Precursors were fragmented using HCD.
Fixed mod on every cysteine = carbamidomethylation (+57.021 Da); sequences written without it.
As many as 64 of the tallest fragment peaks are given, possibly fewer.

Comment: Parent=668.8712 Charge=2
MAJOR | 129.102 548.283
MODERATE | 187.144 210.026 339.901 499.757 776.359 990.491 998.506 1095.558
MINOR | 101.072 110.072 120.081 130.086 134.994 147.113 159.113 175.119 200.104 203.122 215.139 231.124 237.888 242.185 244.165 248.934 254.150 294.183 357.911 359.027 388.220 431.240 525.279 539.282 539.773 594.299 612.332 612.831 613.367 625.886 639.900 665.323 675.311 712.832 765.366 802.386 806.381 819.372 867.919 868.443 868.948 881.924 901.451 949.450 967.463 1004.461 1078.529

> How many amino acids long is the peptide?
Residues: 12.

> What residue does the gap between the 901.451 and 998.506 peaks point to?
The distance between the peaks is 97.055, which fits the residue mass of proline (P), 97.053.

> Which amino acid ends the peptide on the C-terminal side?
Lysine, i.e. K.

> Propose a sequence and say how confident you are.
LKPPVHYNGPSK
Confidence: 99%

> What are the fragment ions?
mz,ion
548.28,y10^2
129.10,y1-18
1095.56,y10
998.51,y9
499.76,y9^2
802.39,y7
242.19,b2
539.28,y10-18^2
147.11,y1
539.77,y10-17^2
110.07,imm(H)
665.32,y6
130.09,y1-17
901.45,y8
612.83,y11^2 13C
1078.53,y10-17
294.18,int. PPV
431.24,int. PPVH
612.33,y11^2
388.22,y4